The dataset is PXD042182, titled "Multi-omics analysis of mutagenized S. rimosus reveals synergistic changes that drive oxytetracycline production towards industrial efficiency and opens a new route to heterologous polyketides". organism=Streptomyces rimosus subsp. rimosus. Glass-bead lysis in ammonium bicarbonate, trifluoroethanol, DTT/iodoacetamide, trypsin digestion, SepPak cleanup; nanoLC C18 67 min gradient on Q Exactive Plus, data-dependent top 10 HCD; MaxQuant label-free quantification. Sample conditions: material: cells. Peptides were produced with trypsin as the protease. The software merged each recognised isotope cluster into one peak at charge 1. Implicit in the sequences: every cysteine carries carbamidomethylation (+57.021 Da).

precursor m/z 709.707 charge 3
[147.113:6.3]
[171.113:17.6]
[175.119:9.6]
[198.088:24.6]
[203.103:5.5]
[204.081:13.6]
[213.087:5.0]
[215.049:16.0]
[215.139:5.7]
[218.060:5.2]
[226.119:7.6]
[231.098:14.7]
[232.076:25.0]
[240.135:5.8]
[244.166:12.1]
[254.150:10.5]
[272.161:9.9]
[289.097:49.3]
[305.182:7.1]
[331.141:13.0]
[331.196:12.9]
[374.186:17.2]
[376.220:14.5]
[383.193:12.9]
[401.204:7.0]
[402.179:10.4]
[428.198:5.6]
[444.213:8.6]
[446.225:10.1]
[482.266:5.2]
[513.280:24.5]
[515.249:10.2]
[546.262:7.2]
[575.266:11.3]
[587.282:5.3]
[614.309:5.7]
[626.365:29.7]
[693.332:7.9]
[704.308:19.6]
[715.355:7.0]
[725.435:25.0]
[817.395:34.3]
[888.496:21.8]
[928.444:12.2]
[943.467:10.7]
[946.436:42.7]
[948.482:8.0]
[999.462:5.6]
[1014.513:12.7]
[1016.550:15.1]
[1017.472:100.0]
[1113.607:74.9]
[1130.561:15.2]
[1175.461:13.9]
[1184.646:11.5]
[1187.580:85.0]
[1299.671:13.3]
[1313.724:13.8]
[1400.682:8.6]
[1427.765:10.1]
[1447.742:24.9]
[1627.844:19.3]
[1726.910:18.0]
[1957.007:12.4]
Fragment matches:
147.113 → y(1)
171.113 → b(2)
226.119 → int APG
244.166 → a(3)
254.150 → b(3)-H2O
272.161 → b(3)
305.182 → y(3)
376.220 → y(4)
383.193 → b(4)-H2O
401.204 → b(4)
444.213 → int AEKD
482.266 → b(5)-H2O
513.280 → y(5)
626.365 → y(6)
693.332 → b(14)-NH3++
725.435 → y(7)
888.496 → y(8)
943.467 → b(9)
1014.513 → b(10)
1016.550 → y(10)
1113.607 → y(11)
1184.646 → y(12)
1299.671 → y(13)
1427.765 → y(14)
1627.844 → y(16)
1726.910 → y(17)
1957.007 → y(19)
Peptide call: GLTEVAEKDAPGAYVLHAGTK
Match confidence: high
Molecular formula: C94H151N25O31
Calculated mass: 2126.1008 Da
Matched intensity: 39%
Bonds covered: 16 of 20
Species: Streptomyces rimosus